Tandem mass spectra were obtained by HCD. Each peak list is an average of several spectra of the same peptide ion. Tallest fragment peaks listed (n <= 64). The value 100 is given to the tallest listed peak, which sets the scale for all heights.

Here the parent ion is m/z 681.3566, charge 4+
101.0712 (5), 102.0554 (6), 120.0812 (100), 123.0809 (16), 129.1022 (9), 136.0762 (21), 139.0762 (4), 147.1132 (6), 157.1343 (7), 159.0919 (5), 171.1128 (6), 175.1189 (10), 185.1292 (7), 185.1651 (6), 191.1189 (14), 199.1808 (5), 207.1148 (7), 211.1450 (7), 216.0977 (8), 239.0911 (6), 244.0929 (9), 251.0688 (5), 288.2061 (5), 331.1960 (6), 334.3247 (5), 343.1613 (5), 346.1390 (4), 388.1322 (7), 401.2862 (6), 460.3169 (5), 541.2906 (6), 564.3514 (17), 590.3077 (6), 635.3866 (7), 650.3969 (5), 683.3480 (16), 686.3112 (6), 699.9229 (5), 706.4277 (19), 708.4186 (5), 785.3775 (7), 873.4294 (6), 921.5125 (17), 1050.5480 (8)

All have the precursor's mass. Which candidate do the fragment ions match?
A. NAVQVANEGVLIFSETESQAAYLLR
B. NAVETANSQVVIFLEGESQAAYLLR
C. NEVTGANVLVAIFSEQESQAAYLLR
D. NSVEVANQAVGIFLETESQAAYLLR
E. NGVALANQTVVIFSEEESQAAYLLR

(C)

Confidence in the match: almost certain, 99%
Peak annotations:
101.0712  Q immonium
102.0554  E immonium
120.0812  F immonium
136.0762  Y immonium
157.1343  internal AI-CO
171.1128  internal VA
175.1189  y1
185.1292  internal AI
216.0977  a2
244.0929  b2
288.2061  y2
343.1613  b3
401.2862  y3
564.3514  y4
635.3866  y5
686.3112  b7
706.4277  y6
785.3775  b8
921.5125  y8
1050.5480  y9